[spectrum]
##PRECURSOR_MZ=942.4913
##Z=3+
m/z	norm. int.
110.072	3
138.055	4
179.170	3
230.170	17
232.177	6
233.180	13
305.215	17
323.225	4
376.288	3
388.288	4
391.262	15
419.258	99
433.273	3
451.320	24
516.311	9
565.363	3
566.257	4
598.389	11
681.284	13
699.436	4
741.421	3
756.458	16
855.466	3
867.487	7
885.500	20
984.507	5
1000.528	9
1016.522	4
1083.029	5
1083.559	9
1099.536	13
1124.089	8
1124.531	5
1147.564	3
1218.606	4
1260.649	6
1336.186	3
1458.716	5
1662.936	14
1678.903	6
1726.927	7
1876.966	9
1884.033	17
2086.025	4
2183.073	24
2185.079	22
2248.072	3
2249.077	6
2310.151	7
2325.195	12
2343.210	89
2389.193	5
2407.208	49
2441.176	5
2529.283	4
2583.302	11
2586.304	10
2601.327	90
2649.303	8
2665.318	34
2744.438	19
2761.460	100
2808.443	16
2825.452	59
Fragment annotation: 451.320 = y1 +K(+304.21) | 598.389 = y2 +F | 699.436 = y3 +T | 756.458 = y4 +G | 885.500 = y5 +E | 1000.528 = y6 +D | 1147.564 = y7 +M(+15.99) | 1726.927 = y9 +FK(+304.21) | 2310.151 = y14 | 2407.208 = y15 +P | 419.258 = b1 +(+304.21)-N | 516.311 = b2 +P | 741.421 = b4 +PQ | 855.466 = b5 +N | 984.507 = b6 +E | 1099.536 = b7 +D | 1678.903 = b9 +FK(+304.21) | 867.487 = y5-H2O | 1083.559 = y7-CH4SO | 1662.936 = y9-CH4SO | 2343.210 = y15-CH4SO | 2389.193 = y15-H2O | 1876.966 = b11-CH4SO | 391.262 = a1 | 2825.452 = prec | 566.257 = PPQNE internal | 681.284 = PPQNED internal | 305.215 = cleaved tag
Peptide candidates:
#1 (+304.21)-NPPQNEDFK(+304.21)M(+15.99)DEGTFK(+304.21) - confident
Modifications: a TMTpro tag on the N-terminus, a TMTpro tag on K9, oxidation on M10 and a TMTpro tag on K16; Formula: C106[13C]21H196N24[15N]6O39S; Error: -0.1 ppm; Backbone bonds with an ion: 13 of 15; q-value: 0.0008; Protein: Neural cell adhesion molecule 1 (NCAM1, A0A9F5MQT0); Protein positions: 1003-1018; Species: Python bivittatus

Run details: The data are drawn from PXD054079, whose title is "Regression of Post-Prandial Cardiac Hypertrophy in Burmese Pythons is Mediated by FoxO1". Organism(s): Python bivittatus. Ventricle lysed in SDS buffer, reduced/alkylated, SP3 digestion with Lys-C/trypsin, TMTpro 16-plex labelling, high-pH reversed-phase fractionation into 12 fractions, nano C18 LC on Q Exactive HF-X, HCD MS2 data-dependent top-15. The sample: material: heart ventricle tissue; mixed: pooled feeding timepoints (TMT multiplex). Digestion of the proteins employed trypsin. Analysis was carried out on Q Exactive HF-X. The peak lists were processed by MaxQuant, which moves fragments of known charge to their 1+ m/z.